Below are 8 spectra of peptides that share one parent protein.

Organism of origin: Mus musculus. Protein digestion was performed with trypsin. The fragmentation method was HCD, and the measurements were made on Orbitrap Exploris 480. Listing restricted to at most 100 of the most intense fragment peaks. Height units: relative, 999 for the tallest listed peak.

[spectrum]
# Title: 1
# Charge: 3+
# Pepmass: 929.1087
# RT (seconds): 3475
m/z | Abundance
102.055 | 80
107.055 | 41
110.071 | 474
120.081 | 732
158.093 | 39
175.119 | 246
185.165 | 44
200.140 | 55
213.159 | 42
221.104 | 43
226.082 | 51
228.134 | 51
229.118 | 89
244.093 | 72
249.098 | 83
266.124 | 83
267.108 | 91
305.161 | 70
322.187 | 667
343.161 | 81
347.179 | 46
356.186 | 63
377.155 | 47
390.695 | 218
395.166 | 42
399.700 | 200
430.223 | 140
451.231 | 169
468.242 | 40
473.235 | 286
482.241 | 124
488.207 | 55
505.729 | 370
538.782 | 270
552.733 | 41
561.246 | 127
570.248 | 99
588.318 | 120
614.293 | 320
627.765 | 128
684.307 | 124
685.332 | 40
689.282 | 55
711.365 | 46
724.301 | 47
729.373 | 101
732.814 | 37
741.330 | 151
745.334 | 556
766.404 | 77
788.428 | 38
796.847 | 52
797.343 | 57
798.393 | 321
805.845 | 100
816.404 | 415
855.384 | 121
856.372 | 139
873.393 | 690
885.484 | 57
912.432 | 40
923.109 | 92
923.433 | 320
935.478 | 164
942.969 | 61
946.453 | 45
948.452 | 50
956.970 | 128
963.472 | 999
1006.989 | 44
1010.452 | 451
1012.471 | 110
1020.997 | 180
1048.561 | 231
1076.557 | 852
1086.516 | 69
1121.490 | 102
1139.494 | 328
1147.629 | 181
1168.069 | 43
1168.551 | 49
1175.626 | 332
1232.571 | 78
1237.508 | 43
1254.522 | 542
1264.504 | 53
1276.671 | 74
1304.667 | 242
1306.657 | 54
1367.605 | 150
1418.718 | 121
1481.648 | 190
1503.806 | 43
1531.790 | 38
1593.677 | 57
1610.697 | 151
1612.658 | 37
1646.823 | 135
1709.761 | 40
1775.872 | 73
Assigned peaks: [(175.12, "y1"), (322.19, "y2"), (451.23, "y3"), (614.29, "y4"), (745.33, "y5"), (873.39, "y6"), (1010.45, "y7"), (505.73, "y7++"), (1139.49, "y8"), (570.25, "y8++"), (1254.52, "y9"), (627.77, "y9++"), (1367.61, "y10"), (684.31, "y10++"), (1481.65, "y11"), (741.33, "y11++"), (1610.70, "y12"), (805.85, "y12++"), (1709.76, "y13"), (855.38, "y13++"), (430.22, "b3"), (729.37, "b6"), (816.40, "b7"), (963.47, "b8"), (482.24, "b8++"), (1076.56, "b9"), (538.78, "b9++"), (1175.63, "b10"), (588.32, "b10++"), (1304.67, "b11"), (1418.72, "b12"), (1531.79, "b13"), (766.40, "b13++"), (1646.82, "b14"), (1775.87, "b15"), (956.97, "b16++"), (1021.00, "b17++"), (1086.52, "b18++"), (1232.57, "b20++"), (158.09, "y1-NH3"), (305.16, "y2-NH3"), (856.37, "y6-NH3"), (1121.49, "y8-H2O"), (561.25, "y8-H2O++"), (732.81, "y11-NH3++"), (1593.68, "y12-NH3"), (796.85, "y12-H2O++"), (797.34, "y12-NH3++"), (711.37, "b6-H2O"), (356.19, "b6-H2O++"), (798.39, "b7-H2O"), (399.70, "b7-H2O++"), (946.45, "b8-NH3"), (473.24, "b8-H2O++"), (948.45, "b16-NH3++"), (935.48, "a8"), (1048.56, "a9"), (1147.63, "a10"), (1276.67, "a11"), (1503.81, "a13"), (923.11, "prec-H2O+++"), (923.43, "prec-NH3+++"), (185.17, "LV-CO internal"), (200.14, "NL-CO internal"), (213.16, "LV internal"), (226.08, "EN-H2O internal"), (228.13, "NL internal"), (229.12, "VE internal"), (244.09, "EN internal"), (249.10, "EH-H2O internal"), (266.12, "HQ internal"), (267.11, "EH internal"), (343.16, "VEN internal"), (377.16, "EHQ-H2O internal"), (395.17, "EHQ internal"), (102.06, "imm. E"), (110.07, "imm. H"), (120.08, "imm. F")]
Candidate: RLC(cam)PTTSFLVENLDEHQMYEFR (prob. 0.99)

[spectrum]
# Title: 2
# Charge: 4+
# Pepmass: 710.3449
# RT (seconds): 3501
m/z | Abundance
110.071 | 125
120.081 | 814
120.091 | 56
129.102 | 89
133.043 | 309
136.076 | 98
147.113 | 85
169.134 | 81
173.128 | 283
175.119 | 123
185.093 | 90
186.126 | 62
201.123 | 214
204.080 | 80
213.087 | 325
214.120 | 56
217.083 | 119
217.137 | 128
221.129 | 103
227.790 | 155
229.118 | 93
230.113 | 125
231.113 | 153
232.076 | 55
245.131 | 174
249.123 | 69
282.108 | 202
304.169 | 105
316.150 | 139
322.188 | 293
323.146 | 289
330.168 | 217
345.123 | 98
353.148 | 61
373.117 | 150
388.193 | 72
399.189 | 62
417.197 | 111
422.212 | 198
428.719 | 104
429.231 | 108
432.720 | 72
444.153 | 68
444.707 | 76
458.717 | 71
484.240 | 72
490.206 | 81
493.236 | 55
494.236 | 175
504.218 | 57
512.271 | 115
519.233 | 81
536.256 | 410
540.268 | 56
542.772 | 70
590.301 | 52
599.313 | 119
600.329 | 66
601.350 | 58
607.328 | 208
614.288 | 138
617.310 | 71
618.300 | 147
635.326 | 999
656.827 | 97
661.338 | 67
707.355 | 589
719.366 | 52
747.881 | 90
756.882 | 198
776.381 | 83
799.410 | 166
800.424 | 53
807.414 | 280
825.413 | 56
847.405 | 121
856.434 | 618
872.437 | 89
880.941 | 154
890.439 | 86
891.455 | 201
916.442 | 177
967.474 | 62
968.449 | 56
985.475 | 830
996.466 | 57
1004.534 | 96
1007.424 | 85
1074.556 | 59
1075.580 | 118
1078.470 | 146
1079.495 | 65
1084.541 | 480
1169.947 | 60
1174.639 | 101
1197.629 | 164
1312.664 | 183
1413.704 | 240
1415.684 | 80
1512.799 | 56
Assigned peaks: [(175.12, "y1"), (322.19, "y2"), (614.29, "y4"), (799.41, "y6"), (856.43, "y7"), (428.72, "y7++"), (985.48, "y8"), (493.24, "y8++"), (1084.54, "y9"), (542.77, "y9++"), (1197.63, "y10"), (599.31, "y10++"), (1312.66, "y11"), (656.83, "y11++"), (1413.70, "y12"), (707.36, "y12++"), (756.88, "y13++"), (807.41, "y14++"), (880.94, "y15++"), (996.47, "y17++"), (323.15, "b3"), (422.21, "b4"), (536.26, "b5"), (635.33, "b6"), (847.41, "b8"), (1007.42, "b9"), (504.22, "b9++"), (1078.47, "b10"), (967.47, "y8-H2O"), (968.45, "y8-NH3"), (484.24, "y8-H2O++"), (590.30, "y10-H2O++"), (747.88, "y13-H2O++"), (872.44, "y15-NH3++"), (519.23, "b5-NH3"), (617.31, "b6-H2O"), (618.30, "b6-NH3"), (607.33, "a6"), (173.13, "TV-CO internal"), (185.09, "PD-CO internal"), (186.13, "GK internal"), (201.12, "TV internal"), (204.08, "C(cam)A-CO internal"), (213.09, "PD internal"), (214.12, "VN internal"), (217.08, "TD internal"), (221.13, "FT-CO internal"), (229.12, "DL internal"), (231.11, "FT-H2O internal"), (232.08, "C(cam)A internal"), (249.12, "FT internal"), (316.15, "VTD internal"), (330.17, "TDL internal"), (373.12, "PDC(cam) internal"), (417.20, "TVTD internal"), (429.23, "VTDL internal"), (444.15, "PDC(cam)A internal"), (110.07, "imm. H"), (120.08, "imm. F"), (133.04, "imm. C(cam)"), (136.08, "imm. Y")]
Candidate: ANHVNVPDC(cam)AFTVTDLVEGGKYEFR (prob. 0.99)

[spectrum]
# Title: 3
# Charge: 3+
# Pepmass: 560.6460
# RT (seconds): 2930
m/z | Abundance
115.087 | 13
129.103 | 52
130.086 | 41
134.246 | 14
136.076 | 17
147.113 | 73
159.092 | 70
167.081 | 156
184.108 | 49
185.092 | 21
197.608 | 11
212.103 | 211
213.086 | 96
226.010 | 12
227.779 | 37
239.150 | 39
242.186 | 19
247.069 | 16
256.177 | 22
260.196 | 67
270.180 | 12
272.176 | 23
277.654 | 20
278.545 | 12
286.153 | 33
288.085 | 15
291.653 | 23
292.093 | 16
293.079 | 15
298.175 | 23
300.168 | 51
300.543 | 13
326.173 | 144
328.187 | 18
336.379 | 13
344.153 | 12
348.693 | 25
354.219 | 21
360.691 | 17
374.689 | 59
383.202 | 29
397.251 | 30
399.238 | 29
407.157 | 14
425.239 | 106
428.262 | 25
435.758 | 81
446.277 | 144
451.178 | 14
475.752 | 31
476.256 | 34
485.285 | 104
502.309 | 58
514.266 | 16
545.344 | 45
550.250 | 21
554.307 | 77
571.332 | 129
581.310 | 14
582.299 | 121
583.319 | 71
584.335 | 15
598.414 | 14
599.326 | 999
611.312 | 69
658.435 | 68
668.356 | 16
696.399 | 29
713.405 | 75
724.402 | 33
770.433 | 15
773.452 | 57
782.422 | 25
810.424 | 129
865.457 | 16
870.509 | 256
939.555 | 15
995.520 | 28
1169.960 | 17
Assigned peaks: [(147.11, "y1"), (260.20, "y2"), (446.28, "y3"), (545.34, "y4"), (658.44, "y5"), (773.45, "y6"), (870.51, "y7"), (435.76, "y7++"), (256.18, "b2"), (428.26, "b4"), (485.29, "b5"), (599.33, "b6"), (300.17, "b6++"), (348.69, "b7++"), (810.42, "b8"), (129.10, "y1-H2O"), (130.09, "y1-NH3"), (242.19, "y2-H2O"), (668.36, "y12-H2O++"), (782.42, "y14-NH3++"), (239.15, "b2-NH3"), (581.31, "b6-H2O"), (582.30, "b6-NH3"), (291.65, "b6-NH3++"), (571.33, "a6"), (184.11, "NP-CO internal"), (185.09, "PD-CO internal"), (212.10, "NP internal"), (213.09, "PD internal"), (286.15, "VW internal"), (326.17, "PDI internal"), (328.19, "DIV internal"), (344.15, "ATGN internal"), (399.24, "IVW internal"), (425.24, "PDIV internal"), (514.27, "DIVW internal"), (724.40, "PDIVWL internal"), (159.09, "imm. W")]
Candidate: VRATGNPNPDIVWLK (prob. 0.99)

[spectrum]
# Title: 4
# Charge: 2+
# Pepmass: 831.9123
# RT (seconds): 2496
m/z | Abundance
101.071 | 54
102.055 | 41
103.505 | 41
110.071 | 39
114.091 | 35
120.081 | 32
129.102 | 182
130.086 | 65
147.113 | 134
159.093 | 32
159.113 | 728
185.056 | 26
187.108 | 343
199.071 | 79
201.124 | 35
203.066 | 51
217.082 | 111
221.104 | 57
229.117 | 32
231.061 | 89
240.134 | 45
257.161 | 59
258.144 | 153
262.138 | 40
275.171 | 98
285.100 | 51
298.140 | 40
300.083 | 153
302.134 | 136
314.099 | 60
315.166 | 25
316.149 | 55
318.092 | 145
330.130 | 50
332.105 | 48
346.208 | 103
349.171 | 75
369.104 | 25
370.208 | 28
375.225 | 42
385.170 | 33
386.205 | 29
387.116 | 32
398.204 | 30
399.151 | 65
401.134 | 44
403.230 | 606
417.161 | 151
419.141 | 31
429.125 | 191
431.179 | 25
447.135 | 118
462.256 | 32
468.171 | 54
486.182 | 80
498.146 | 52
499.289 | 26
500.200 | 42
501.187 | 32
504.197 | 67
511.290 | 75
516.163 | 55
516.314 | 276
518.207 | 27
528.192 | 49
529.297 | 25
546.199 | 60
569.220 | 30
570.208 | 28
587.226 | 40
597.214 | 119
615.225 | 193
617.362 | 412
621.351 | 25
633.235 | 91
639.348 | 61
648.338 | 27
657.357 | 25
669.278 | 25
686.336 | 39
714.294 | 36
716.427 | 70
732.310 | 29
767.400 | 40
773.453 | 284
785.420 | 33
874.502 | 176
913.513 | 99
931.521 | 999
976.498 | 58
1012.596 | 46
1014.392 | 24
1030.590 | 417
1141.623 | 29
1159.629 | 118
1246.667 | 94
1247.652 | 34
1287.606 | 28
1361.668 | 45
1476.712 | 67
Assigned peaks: [(147.11, "y1"), (275.17, "y2"), (346.21, "y3"), (403.23, "y4"), (516.31, "y5"), (617.36, "y6"), (716.43, "y7"), (773.45, "y8"), (874.50, "y9"), (931.52, "y10"), (1030.59, "y11"), (1159.63, "y12"), (1246.67, "y13"), (1476.71, "y15"), (187.11, "b2"), (302.13, "b3"), (417.16, "b4"), (504.20, "b5"), (633.24, "b6"), (732.31, "b7"), (129.10, "y1-H2O"), (130.09, "y1-NH3"), (257.16, "y2-H2O"), (258.14, "y2-NH3"), (386.21, "y4-NH3"), (499.29, "y5-NH3"), (913.51, "y10-H2O"), (1141.62, "y12-H2O"), (399.15, "b4-H2O"), (486.18, "b5-H2O"), (615.23, "b6-H2O"), (714.29, "b7-H2O"), (159.11, "a2"), (185.06, "DS-H2O internal"), (199.07, "SE-H2O internal"), (201.12, "VT internal"), (203.07, "DS internal"), (217.08, "SE internal"), (229.12, "EV internal"), (231.06, "DD internal"), (298.14, "SEV-H2O internal"), (300.08, "DDS-H2O internal"), (315.17, "VGTG internal"), (316.15, "SEV internal"), (318.09, "DDS internal"), (330.13, "VDD internal"), (370.21, "IGAQ internal"), (431.18, "DSEV internal"), (447.14, "DDSE internal"), (101.07, "imm. Q"), (102.06, "imm. E")]
Candidate: SVDDSEVGTGVTIGAQK (prob. 0.99)

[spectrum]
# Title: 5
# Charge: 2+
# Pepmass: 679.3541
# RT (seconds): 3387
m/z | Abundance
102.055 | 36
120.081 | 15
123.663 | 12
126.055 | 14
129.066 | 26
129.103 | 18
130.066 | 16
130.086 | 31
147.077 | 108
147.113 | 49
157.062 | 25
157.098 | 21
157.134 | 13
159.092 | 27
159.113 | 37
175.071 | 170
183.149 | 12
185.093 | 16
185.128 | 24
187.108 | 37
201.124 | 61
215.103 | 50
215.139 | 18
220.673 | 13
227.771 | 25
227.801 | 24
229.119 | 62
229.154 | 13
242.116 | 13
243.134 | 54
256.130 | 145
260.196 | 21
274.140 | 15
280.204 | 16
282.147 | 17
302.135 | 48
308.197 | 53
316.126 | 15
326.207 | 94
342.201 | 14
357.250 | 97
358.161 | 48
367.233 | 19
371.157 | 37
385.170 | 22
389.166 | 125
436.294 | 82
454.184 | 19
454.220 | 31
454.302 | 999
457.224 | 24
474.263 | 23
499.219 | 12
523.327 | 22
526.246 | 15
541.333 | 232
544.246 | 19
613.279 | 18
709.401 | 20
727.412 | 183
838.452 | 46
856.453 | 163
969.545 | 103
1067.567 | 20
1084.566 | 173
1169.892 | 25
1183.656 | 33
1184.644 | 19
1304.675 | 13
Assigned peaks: [(147.11, "y1"), (260.20, "y2"), (357.25, "y3"), (454.30, "y4"), (541.33, "y5"), (727.41, "y6"), (856.45, "y7"), (969.55, "y8"), (1084.57, "y9"), (175.07, "b2"), (274.14, "b3"), (389.17, "b4"), (129.10, "y1-H2O"), (130.09, "y1-NH3"), (436.29, "y4-H2O"), (523.33, "y5-H2O"), (709.40, "y6-H2O"), (838.45, "y7-H2O"), (157.06, "b2-H2O"), (256.13, "b3-H2O"), (371.16, "b4-H2O"), (613.28, "b6-H2O"), (147.08, "a2"), (157.10, "SP-CO internal"), (159.11, "SV-CO internal"), (185.09, "SP internal"), (187.11, "SV internal"), (201.12, "DL-CO internal"), (215.10, "VD internal"), (215.14, "LE-CO internal"), (229.12, "DL internal"), (243.13, "LE internal"), (282.15, "SPP internal"), (302.14, "SVD internal"), (308.20, "PPL internal"), (316.13, "EW internal"), (358.16, "DLE internal"), (102.06, "imm. E"), (159.09, "imm. W")]
Candidate: SSVDLEWSPPLK (prob. 0.99)

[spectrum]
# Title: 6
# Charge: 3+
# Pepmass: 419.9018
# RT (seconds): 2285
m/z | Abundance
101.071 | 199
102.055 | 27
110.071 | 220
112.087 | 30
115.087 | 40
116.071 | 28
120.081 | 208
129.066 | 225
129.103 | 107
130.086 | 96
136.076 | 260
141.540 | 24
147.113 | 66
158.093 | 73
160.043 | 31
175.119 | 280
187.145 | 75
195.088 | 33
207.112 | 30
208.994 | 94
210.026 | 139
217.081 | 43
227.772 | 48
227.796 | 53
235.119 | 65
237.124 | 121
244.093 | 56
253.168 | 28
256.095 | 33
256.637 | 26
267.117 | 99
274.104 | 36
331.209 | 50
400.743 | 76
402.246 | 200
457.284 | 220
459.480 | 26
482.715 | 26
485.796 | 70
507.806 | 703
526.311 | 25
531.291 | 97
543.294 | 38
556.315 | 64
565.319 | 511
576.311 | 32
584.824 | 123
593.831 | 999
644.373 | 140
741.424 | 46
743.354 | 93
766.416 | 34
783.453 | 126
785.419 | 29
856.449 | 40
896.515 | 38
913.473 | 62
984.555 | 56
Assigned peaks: [(175.12, "y1"), (331.21, "y3"), (402.25, "y4"), (531.29, "y5"), (644.37, "y6"), (400.74, "y7++"), (457.28, "y8++"), (507.81, "y9++"), (565.32, "y10++"), (593.83, "y11++"), (129.07, "b2"), (244.09, "b3"), (856.45, "b8"), (158.09, "y1-NH3"), (783.45, "y7-NH3"), (556.32, "y10-H2O++"), (584.82, "y11-H2O++"), (101.07, "a2"), (217.08, "DT internal"), (256.10, "GDT-H2O internal"), (274.10, "GDT internal"), (102.06, "imm. E"), (112.09, "imm. R-NH3")]
Candidate: AGDTIRLEAGVR (prob. 0.99)

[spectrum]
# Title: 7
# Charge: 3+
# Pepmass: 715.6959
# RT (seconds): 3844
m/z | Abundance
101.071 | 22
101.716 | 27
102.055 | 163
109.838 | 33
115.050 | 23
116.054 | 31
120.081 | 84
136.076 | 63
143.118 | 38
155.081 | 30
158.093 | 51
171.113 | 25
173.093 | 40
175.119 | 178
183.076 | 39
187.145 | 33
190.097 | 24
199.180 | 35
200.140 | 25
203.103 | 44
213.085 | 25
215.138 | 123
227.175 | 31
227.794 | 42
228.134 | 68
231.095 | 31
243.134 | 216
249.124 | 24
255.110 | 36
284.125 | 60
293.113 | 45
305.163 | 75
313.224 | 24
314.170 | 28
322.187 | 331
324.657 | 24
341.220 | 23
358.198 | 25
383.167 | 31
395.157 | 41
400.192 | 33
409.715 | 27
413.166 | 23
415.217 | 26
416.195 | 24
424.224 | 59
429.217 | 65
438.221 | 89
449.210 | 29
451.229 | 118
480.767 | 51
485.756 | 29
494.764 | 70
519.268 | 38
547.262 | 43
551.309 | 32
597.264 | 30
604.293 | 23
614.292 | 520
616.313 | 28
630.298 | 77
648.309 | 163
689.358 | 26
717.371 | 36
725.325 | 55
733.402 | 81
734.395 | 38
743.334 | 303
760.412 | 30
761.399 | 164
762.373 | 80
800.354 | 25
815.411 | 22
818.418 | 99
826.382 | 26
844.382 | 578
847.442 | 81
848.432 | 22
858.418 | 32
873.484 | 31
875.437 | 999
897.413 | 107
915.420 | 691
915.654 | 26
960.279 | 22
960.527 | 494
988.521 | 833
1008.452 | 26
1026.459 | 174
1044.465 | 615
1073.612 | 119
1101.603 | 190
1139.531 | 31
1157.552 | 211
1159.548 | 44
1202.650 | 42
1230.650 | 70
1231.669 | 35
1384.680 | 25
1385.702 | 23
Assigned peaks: [(175.12, "y1"), (322.19, "y2"), (451.23, "y3"), (614.29, "y4"), (743.33, "y5"), (844.38, "y6"), (915.42, "y7"), (1044.47, "y8"), (1157.55, "y9"), (1384.68, "y12"), (400.19, "b3"), (547.26, "b4"), (648.31, "b5"), (324.66, "b5++"), (761.40, "b6"), (818.42, "b7"), (409.72, "b7++"), (875.44, "b8"), (438.22, "b8++"), (988.52, "b9"), (494.76, "b9++"), (1101.60, "b10"), (551.31, "b10++"), (1230.65, "b11"), (158.09, "y1-NH3"), (305.16, "y2-NH3"), (597.26, "y4-NH3"), (725.33, "y5-H2O"), (826.38, "y6-H2O"), (897.41, "y7-H2O"), (449.21, "y7-H2O++"), (1026.46, "y8-H2O"), (1139.53, "y9-H2O"), (255.11, "b2-NH3"), (383.17, "b3-NH3"), (630.30, "b5-H2O"), (858.42, "b8-NH3"), (429.22, "b8-H2O++"), (485.76, "b9-H2O++"), (1385.70, "b13-NH3"), (519.27, "a4"), (733.40, "a6"), (847.44, "a8"), (960.53, "a9"), (1073.61, "a10"), (1202.65, "a11"), (115.05, "GG internal"), (143.12, "IG-CO internal"), (155.08, "AT-H2O internal"), (171.11, "IG internal"), (173.09, "AT internal"), (187.15, "TI-CO internal"), (199.18, "LL-CO internal"), (215.14, "TI internal"), (227.18, "LL internal"), (228.13, "IGG internal"), (243.13, "LE internal"), (249.12, "FT internal"), (293.11, "EY internal"), (314.17, "LEA internal"), (341.22, "IGGL internal"), (415.22, "LEAT internal"), (101.07, "imm. Q"), (102.06, "imm. E"), (120.08, "imm. F"), (136.08, "imm. Y")]
Candidate: DRQFTIGGLLEATEYEFR (prob. 0.90)

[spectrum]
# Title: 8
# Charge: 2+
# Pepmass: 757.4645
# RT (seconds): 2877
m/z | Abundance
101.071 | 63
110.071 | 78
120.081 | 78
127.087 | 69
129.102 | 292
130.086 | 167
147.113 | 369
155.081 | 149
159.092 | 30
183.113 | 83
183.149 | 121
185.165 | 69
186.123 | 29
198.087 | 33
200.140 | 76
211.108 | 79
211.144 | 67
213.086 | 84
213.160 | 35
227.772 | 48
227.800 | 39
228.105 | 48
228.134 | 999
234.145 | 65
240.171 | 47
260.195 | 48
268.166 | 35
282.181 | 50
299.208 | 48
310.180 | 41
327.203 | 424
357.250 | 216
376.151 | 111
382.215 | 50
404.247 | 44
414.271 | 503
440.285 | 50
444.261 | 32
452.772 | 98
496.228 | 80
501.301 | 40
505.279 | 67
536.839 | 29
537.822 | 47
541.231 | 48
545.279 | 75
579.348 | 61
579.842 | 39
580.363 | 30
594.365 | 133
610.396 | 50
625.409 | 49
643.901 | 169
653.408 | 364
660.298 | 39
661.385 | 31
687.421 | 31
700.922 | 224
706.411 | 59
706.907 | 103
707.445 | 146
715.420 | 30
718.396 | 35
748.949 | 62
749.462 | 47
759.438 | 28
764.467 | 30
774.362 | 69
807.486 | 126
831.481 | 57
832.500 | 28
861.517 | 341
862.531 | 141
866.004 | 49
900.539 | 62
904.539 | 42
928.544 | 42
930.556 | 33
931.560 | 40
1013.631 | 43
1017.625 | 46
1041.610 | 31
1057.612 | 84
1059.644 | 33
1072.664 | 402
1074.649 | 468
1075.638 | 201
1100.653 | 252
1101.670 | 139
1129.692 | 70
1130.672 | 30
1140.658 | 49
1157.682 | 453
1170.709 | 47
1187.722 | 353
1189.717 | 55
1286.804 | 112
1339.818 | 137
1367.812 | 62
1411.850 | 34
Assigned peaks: [(147.11, "y1"), (260.20, "y2"), (357.25, "y3"), (414.27, "y4"), (610.40, "y6"), (707.45, "y7"), (764.47, "y8"), (861.52, "y9"), (1017.63, "y10"), (1074.65, "y11"), (537.82, "y11++"), (1187.72, "y12"), (594.37, "y12++"), (1286.80, "y13"), (643.90, "y13++"), (700.92, "y14++"), (228.13, "b2"), (327.20, "b3"), (440.29, "b4"), (653.41, "b6"), (807.49, "b8"), (404.25, "b8++"), (904.54, "b9"), (452.77, "b9++"), (501.30, "b10++"), (1100.65, "b11"), (1157.68, "b12"), (579.35, "b12++"), (1367.81, "b14"), (129.10, "y1-H2O"), (130.09, "y1-NH3"), (1057.61, "y11-NH3"), (1170.71, "y12-NH3"), (211.11, "b2-NH3"), (310.18, "b3-NH3"), (444.26, "b9-NH3++"), (1140.66, "b12-NH3"), (200.14, "a2"), (299.21, "a3"), (1072.66, "a11"), (1129.69, "a12"), (1339.82, "a14"), (748.95, "prec-NH3++"), (127.09, "PG-CO internal"), (155.08, "PG internal"), (183.15, "PI-CO internal"), (185.17, "VL-CO internal"), (211.14, "PI internal"), (213.16, "VL internal"), (268.17, "GPI internal"), (505.28, "PGPPVG internal")]
Candidate: LNVLGRPGPPVGPIK (prob. 0.99)

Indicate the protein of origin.
Titin (Ttn, A2ASS6).